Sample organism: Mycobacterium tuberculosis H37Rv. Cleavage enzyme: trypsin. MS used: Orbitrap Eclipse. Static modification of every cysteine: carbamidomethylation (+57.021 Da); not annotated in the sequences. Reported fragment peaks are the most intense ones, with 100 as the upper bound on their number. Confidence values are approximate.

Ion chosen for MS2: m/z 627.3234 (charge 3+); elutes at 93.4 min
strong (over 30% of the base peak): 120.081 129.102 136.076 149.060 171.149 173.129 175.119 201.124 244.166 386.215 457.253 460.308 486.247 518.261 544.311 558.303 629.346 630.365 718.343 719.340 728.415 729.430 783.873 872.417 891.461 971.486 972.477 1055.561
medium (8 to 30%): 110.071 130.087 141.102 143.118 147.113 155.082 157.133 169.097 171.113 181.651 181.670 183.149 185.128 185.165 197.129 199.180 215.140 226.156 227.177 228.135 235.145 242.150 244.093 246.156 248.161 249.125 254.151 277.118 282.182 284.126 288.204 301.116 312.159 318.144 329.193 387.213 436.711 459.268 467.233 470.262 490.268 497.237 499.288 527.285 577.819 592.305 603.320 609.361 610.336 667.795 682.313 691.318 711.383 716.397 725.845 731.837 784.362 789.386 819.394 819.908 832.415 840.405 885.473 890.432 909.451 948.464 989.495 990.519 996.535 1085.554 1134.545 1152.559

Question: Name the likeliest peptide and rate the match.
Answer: PSYGLAEATVYVATAGPGR, very strong

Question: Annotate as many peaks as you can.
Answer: y(1) (175.119) | y(3) (329.193) | y(4) (386.215) | y(5) (457.253) | y(6) (558.303) | y(7) (629.346) | y(8) (728.415) | y(9) (891.461) | y(10) (990.519) | b(5) (518.261) | b(7) (718.343) | b(8) (789.386) | b(9) (890.432) | b(10) (989.495) | b(11) (1152.559) | y(8)-NH3 (711.383) | b(9)-H2O (872.417) | b(10)-H2O (971.486) | b(11)-H2O (1134.545) | a(5) (490.268) | internal GLA (242.150) | immonium Y (136.076)

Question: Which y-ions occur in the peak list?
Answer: y1, y3, y4, y5, y6, y7, y8, y9 and y10.

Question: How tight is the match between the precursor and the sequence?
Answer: From the calculated m/z, 627.3231, an error of +0.4 ppm follows.

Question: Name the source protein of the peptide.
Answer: 4-hydroxyphenylalkanoate adenylyltransferase (fadD29, P95141), residues 364 to 382.